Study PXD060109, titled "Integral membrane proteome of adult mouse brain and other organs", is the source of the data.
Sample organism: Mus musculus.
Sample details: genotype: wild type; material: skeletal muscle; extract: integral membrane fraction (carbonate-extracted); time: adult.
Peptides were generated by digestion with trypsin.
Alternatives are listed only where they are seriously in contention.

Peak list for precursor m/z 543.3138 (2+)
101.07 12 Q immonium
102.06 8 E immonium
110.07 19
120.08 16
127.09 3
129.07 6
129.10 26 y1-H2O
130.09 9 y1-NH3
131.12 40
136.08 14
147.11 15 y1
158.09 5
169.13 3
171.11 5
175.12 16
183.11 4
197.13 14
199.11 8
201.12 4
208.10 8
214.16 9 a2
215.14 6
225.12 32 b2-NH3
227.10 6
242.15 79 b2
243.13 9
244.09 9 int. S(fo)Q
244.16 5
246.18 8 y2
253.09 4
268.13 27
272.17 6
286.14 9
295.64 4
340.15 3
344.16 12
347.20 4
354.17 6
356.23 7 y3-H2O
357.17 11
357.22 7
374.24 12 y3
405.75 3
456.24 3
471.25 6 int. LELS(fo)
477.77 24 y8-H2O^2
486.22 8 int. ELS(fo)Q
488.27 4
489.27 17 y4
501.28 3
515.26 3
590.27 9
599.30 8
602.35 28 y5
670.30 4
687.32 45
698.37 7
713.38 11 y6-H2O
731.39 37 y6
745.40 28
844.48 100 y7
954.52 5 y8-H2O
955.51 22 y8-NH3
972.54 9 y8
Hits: {"IQLELS(fo)QVK": "90%"}
Monoisotopic mass: 1084.6128 Da | Matched intensity: 55% | Backbone bonds with an ion: 8 of 8 | Protein: Myosin-7B (Myh7b, A2AQP0) | Measured neutral mass: 1084.613 Da | Stretches of unproven order: none